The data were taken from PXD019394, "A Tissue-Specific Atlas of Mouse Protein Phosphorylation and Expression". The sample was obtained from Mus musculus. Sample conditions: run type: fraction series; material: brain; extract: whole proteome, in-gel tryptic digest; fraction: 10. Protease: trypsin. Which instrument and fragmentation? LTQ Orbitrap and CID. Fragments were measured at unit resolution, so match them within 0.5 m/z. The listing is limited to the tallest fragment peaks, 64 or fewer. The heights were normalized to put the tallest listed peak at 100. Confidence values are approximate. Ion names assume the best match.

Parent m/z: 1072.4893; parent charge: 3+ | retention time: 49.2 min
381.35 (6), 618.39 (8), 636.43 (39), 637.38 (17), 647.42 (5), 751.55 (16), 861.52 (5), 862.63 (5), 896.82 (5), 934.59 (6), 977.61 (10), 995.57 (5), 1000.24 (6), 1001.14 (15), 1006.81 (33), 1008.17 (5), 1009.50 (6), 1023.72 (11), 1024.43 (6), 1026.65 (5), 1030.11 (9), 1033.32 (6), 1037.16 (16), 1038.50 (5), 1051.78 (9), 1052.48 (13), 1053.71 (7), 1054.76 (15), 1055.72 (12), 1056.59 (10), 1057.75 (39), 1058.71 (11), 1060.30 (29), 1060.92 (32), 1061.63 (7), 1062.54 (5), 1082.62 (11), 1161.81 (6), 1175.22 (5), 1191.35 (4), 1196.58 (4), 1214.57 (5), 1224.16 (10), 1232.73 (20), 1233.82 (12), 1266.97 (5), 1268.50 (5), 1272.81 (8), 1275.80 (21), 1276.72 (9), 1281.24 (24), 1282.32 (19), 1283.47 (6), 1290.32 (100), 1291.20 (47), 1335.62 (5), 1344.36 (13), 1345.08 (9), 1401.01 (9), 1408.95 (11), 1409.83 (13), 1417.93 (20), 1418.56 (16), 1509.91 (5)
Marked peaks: 381.35 y3, 636.43 y6, 751.55 y7, 1214.57 y11, 1161.81 y22++, 1344.36 y25++, 896.82 y25+++, 1401.01 y26++, 934.59 y26+++, 977.61 y27+++, 1006.81 y28+++, 1009.50 b9, 1290.32 b24++, 1417.93 b27++, 618.39 y6-H2O, 1196.58 y11-H2O, 1335.62 y25-H2O++, 647.42 b6-H2O, 1060.92 b20-H2O++, 1224.16 b23-H2O++, 637.38 y6 iso1
Candidate: TPSELHNDN[Deamidated]FSLSTIAEGSHPNDDPSAPHK - toss-up, 55%; else TPSELHN[Deamidated]DNFSLSTIAEGSHPNDDPSAPHK - long shot, 20%; else TPSELHNDNFSLSTIAEGSHPNDDPSAPHK via the M+1 peak - long shot, 5%